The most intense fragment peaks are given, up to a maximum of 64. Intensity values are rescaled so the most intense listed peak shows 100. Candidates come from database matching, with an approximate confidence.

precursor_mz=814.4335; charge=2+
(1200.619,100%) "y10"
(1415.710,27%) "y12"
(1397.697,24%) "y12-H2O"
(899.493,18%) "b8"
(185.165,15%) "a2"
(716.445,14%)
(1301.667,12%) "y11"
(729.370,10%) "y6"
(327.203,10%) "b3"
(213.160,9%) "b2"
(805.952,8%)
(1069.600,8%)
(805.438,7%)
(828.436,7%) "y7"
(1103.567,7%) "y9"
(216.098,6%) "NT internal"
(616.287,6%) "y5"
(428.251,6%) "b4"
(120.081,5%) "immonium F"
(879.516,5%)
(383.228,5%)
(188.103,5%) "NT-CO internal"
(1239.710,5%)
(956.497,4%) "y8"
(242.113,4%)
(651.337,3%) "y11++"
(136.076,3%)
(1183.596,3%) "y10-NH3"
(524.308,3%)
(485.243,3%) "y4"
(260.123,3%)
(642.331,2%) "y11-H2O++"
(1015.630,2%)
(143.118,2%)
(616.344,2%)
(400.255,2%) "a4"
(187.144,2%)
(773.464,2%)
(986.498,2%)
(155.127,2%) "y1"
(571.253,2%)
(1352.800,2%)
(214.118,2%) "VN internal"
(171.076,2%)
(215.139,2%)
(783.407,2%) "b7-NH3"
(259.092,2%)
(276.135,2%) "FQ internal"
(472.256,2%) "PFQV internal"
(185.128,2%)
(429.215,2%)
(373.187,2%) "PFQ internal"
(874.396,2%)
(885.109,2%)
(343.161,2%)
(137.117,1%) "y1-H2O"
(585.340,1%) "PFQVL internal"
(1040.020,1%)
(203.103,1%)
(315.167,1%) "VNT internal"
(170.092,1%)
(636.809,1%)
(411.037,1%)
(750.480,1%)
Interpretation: IVNTPFQVLMNSEK(+8)
Reliability: 0.99
Modified residues: a heavy SILAC label on K14
Mass error: -0.4 ppm
Bond coverage: 10 of 13
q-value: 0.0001
Protein: Transmembrane 9 superfamily member 4 (TM9SF4, Q92544)
Taxon: Homo sapiens
Precursor neutral mass: 1626.852 Da
Residues the ladder does not order: I1-V2, N11-E13

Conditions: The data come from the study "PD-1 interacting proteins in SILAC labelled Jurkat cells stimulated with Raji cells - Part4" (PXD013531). Organism of origin: Homo sapiens. The peptides come from proteins digested with trypsin. Spectra were acquired on Orbitrap Fusion Lumos. Processing: isotope clusters collapsed and converted to charge 1; other peaks left as measured.